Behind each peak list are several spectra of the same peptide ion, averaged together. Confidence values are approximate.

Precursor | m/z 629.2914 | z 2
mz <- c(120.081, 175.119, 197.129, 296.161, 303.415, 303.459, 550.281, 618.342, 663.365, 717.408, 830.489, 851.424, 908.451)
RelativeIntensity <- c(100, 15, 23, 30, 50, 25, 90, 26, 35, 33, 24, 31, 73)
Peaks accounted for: 175.119 y1+ +R; 550.281 y4+ +PMF; 663.365 y5+ +I; 851.424 y7+ +GM; 908.451 y8+ +G; 120.081 imm F
Rank 1: DSFGGMIPMFR (confidence 0.99)
Intensity explained: 62% | Cleavages seen: 5 of 10

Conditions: The sample under study is from Escherichia coli. MS2 fragmentation method: HCD.